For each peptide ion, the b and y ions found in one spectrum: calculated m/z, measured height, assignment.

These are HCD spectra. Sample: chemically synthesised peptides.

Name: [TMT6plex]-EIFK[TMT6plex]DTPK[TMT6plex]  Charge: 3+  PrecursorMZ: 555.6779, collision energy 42
237.1679 2 y2++
359.2128 98 b1+
376.2757 52 y1+
472.2969 43 b2+
473.3285 100 y2+
488.8152 9 b4++
523.8342 10 y5++
546.3287 92 b5++
574.3762 59 y3+
596.8525 15 b6++
597.3683 25 y6++
619.3653 22 b3+
645.3789 4 b7++
653.9104 20 y7++
689.4031 18 y4+
1091.6501 6 b5+

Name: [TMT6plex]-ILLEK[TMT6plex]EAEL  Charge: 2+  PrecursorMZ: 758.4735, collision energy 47
132.1019 2 y1+
343.2543 100 b1+
456.3383 72 b2+
528.3651 4 b5++
569.4224 27 b3+
592.8864 5 b6++
628.4049 3 b7++
698.4650 21 b4+
818.4821 6 y5+
947.5247 5 y6+
1060.6088 4 y7+
1173.6929 2 y8+

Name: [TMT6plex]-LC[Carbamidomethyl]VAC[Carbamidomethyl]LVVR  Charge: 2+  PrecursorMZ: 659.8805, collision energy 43
175.1190 100 y1+
274.1874 15 y2+
343.2543 38 b1+
373.2558 8 y3+
486.3398 10 y4+
503.2849 73 b2+
602.3533 63 b3+
646.3705 8 y5+
673.3904 82 b4+
717.4076 15 y6+
816.4760 10 y7+
833.4211 71 b5+
946.5052 18 b6+
976.5067 22 y8+
1045.5736 4 b7+

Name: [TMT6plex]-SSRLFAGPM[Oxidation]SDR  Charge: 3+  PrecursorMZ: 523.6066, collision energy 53
175.1190 100 y1+
280.6713 29 b3++
290.1459 18 y2+
311.1367 2 y5++
317.2022 18 b1+
337.2133 4 b4++
377.1779 13 y3+
404.2343 18 b2+
410.7476 5 b5++
446.2661 4 b6++
474.7769 16 b7++
523.3032 3 b8++
524.2133 1 y4+
560.3354 2 b3+
948.5464 2 b7+

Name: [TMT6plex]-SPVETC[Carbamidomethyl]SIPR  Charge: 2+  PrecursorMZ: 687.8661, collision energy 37
175.1190 76 y1+
272.1717 39 y2+
317.2022 84 b1+
472.2878 10 y4+
513.3234 17 b3+
642.3660 51 b4+
733.3661 34 y6+
743.4137 10 b5+
862.4088 19 y7+
903.4443 17 b6+
961.4772 9 y8+
990.4764 46 b7+
1058.5299 100 y9+
1103.5604 17 b8+

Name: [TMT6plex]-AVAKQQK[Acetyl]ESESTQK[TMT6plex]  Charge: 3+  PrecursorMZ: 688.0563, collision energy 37
301.2073 19 b1+
376.2757 82 y1+
400.2757 30 b2+
428.2661 16 b6++
471.3128 40 b3+
504.3343 60 y2+
513.3189 19 b7++
577.8402 19 b8++
599.4078 54 b4+
605.3820 64 y3+
692.4140 100 y4+
727.4664 27 b5+
821.4566 35 y5+
855.5250 30 b6+
908.4886 97 y6+
1037.5312 46 y7+
1207.6367 12 y8+

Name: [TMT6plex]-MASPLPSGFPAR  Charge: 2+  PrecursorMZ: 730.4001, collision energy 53
175.1190 80 y1+
246.1561 5 y2+
343.2088 25 y3+
361.2107 98 b1+
432.2478 80 b2+
490.2773 7 y4+
519.2798 100 b3+
547.2987 6 y5+
616.3326 7 b4+
634.3307 3 y6+
729.4167 18 b5+
731.3835 8 y7+

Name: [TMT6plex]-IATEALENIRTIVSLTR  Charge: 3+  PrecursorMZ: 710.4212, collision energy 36
175.1190 72 y1+
276.1666 5 y2+
343.2543 41 b1+
389.2507 4 y3+
414.2914 20 b2+
473.2956 4 y8++
476.2827 18 y4+
515.3391 11 b3+
529.8376 9 y9++
575.3511 24 y5+
586.8591 58 y10++
644.3817 42 b4+
651.3804 3 y11++
670.8904 18 b10++
688.4352 18 y6+
707.9225 7 y12++
715.4188 65 b5+
721.4142 13 b11++
743.4410 44 y13++
777.9563 19 b12++
789.4828 44 y7+
807.9623 13 y14++
827.4905 34 b13++
828.5028 40 b6+
858.4861 30 y15++
871.0065 58 b14++
894.0047 100 y16++
927.5485 24 b15++
957.5454 37 b7+
978.0724 50 b16++
1071.5884 20 b8+
1184.6724 6 b9+

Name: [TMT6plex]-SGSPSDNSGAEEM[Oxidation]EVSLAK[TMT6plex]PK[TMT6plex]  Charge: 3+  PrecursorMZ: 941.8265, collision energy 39
317.2022 11 b1+
374.2237 9 b2+
376.2757 12 y1+
415.7968 4 y3++
451.3154 5 y4++
461.2557 37 b3+
473.3285 100 y2+
507.8574 6 y5++
551.3734 7 y6++
600.9077 7 y7++
645.3405 7 b5+
665.4290 4 y8++
760.3675 36 b6+
830.5864 11 y3+
874.4104 11 b7+
901.6235 16 y4+
961.4424 8 b8+
1014.7076 6 y5+
1018.4639 11 b9+
1089.5010 10 b10+
1101.7396 15 y6+
1200.8080 4 y7+
1218.5436 8 b11+
1329.8506 2 y8+
1347.5862 8 b12+

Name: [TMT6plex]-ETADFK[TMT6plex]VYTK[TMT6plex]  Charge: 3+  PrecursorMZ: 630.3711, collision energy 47
359.2128 58 b1+
376.2757 50 y1+
460.2605 30 b2+
477.3234 41 y2+
531.2976 16 b3+
548.8602 3 y5++
575.8290 17 b6++
622.3943 15 y6++
625.3633 3 b7++
640.3867 45 y3+
646.3245 100 b4+
679.9078 1 y7++
706.8950 2 b8++
715.4264 2 y8++
739.4551 21 y4+
793.3929 16 b5+

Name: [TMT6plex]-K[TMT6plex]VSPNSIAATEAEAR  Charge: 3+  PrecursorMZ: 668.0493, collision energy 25
175.1190 19 y1+
246.1561 82 y2+
294.2177 8 b1++
338.6667 1 y6++
343.7519 16 b2++
375.1987 2 y3+
387.2679 70 b3++
435.7943 2 b4++
446.2358 26 y4+
492.8158 26 b5++
536.3318 52 b6++
575.2784 7 y5+
587.4281 5 b1+
592.8738 90 b7++
615.3097 17 y12++
628.3923 74 b8++
658.8257 8 y13++
663.9109 43 b9++
676.3260 20 y6+
686.4965 4 b2+
714.4348 20 b10++
747.3632 36 y7+
773.5286 10 b3+
778.9561 38 b11++
814.4746 21 b12++
818.4003 66 y8+
878.9959 100 b13++
914.5145 13 b14++
931.4843 13 y9+
1018.5164 11 y10+
1071.6562 3 b6+
1132.5593 4 y11+
1184.7404 2 b7+
1229.6121 26 y12+

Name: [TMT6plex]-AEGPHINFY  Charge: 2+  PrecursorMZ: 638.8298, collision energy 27
329.1496 6 y2+
361.1952 76 b5++
417.7372 26 b6++
430.2499 4 b2+
443.1925 4 y3+
474.7587 100 b7++
487.2714 9 b3+
548.2928 46 b8++
556.2766 1 y4+
584.3242 6 b4+
721.3831 24 b5+
834.4671 11 b6+
948.5101 1 b7+